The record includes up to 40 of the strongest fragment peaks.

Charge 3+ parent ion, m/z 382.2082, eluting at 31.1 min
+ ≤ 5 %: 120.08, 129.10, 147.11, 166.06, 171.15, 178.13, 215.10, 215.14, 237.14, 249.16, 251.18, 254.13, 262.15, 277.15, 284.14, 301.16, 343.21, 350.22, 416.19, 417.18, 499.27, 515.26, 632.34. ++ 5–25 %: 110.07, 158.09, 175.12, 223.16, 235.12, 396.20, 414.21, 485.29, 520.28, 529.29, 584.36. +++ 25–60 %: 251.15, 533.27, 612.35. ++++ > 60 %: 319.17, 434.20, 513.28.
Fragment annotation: y1 175.12; y2 262.15; y3 319.17; y4 434.20; y5 533.27; y6 632.34; b2 251.15; b3 414.21; b4 513.28; b5 612.35; y1-NH3 158.09; y3-H2O 301.16; y4-H2O 416.19; y4-NH3 417.18; y5-H2O 515.26; b3-H2O 396.20; a2 223.16; a4 485.29; a5 584.36; internal-VD 215.10; internal-LY-CO 249.16; internal-LY 277.15; imm. H 110.07
Proposed sequence: HLYVVVDGSR
Estimated confidence: 99%
Lower-ranked matches: none
Mods: none; Intensity explained: 88%

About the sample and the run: Source species: Homo sapiens. Digestion enzyme: trypsin. Fragmentation | HCD.